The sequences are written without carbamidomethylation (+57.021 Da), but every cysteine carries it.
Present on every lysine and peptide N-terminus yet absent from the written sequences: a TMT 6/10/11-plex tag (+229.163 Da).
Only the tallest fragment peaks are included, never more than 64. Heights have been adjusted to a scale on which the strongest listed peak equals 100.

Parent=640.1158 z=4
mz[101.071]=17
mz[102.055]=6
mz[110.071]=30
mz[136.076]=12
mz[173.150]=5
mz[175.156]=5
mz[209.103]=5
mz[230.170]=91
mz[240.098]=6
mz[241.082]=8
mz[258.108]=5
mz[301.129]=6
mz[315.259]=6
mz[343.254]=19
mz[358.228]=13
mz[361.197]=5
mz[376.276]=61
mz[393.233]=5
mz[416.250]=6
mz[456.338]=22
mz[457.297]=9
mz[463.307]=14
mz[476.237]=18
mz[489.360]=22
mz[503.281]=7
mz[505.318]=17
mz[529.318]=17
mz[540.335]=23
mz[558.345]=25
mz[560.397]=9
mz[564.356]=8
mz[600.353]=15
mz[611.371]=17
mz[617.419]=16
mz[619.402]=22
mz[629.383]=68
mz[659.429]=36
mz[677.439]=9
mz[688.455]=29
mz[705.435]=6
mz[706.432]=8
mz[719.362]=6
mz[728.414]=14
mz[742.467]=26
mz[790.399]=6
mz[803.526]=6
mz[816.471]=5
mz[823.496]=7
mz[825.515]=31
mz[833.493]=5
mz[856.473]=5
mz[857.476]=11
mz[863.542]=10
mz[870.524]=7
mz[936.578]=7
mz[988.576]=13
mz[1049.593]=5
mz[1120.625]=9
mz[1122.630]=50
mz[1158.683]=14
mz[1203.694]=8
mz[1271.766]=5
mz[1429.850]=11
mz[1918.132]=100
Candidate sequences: {"QVTALQEEGTLGLYHAQLK": "99%"}
PTMs: only the fixed ones
Chemical formula: C109[13C]8H191N27[15N]2O34
Mass error: +0.9 ppm
Intensity explained: 49%
Bonds covered: 14 of 18
Protein match: Golgin subfamily B member 1 (GOLGB1, Q14789)
Position in protein: 2617-2635
Organism: Homo sapiens
Precursor neutral mass: 2556.434 Da
Fragment ions:
mz[101.071]=17 = immonium Q
mz[102.055]=6 = immonium E
mz[110.071]=30 = immonium H
mz[136.076]=12 = immonium Y
mz[173.150]=5 = n/a
mz[175.156]=5 = n/a
mz[209.103]=5 = n/a
mz[230.170]=91 = whole tag
mz[240.098]=6 = n/a
mz[241.082]=8 = n/a
mz[258.108]=5 = n/a
mz[301.129]=6 = n/a
mz[315.259]=6 = n/a
mz[343.254]=19 = n/a
mz[358.228]=13 = b1
mz[361.197]=5 = n/a
mz[376.276]=61 = y1
mz[393.233]=5 = n/a
mz[416.250]=6 = n/a
mz[456.338]=22 = n/a
mz[457.297]=9 = b2
mz[463.307]=14 = n/a
mz[476.237]=18 = n/a
mz[489.360]=22 = y2
mz[503.281]=7 = n/a
mz[505.318]=17 = n/a
mz[529.318]=17 = n/a
mz[540.335]=23 = b3-H2O
mz[558.345]=25 = b3
mz[560.397]=9 = n/a
mz[564.356]=8 = n/a
mz[600.353]=15 = n/a
mz[611.371]=17 = b4-H2O
mz[617.419]=16 = y3
mz[619.402]=22 = n/a
mz[629.383]=68 = b4
mz[659.429]=36 = n/a
mz[677.439]=9 = n/a
mz[688.455]=29 = y4
mz[705.435]=6 = n/a
mz[706.432]=8 = n/a
mz[719.362]=6 = n/a
mz[728.414]=14 = n/a
mz[742.467]=26 = b5
mz[790.399]=6 = n/a
mz[803.526]=6 = n/a
mz[816.471]=5 = n/a
mz[823.496]=7 = n/a
mz[825.515]=31 = y5
mz[833.493]=5 = n/a
mz[856.473]=5 = n/a
mz[857.476]=11 = n/a
mz[863.542]=10 = n/a
mz[870.524]=7 = b6
mz[936.578]=7 = n/a
mz[988.576]=13 = y6
mz[1049.593]=5 = n/a
mz[1120.625]=9 = n/a
mz[1122.630]=50 = n/a
mz[1158.683]=14 = y8
mz[1203.694]=8 = n/a
mz[1271.766]=5 = y9
mz[1429.850]=11 = n/a
mz[1918.132]=100 = n/a

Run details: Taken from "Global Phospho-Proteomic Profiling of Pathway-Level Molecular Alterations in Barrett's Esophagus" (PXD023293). The sample was obtained from Homo sapiens. Sample details: material: esophageal biopsy; multiplexed: Barrett's esophagus, paired adjacent normal and non-Barrett's control biopsies. Digest: trypsin. The instrument in this experiment was Q Exactive HF-X. The software merged each recognised isotope cluster into one peak at charge 1.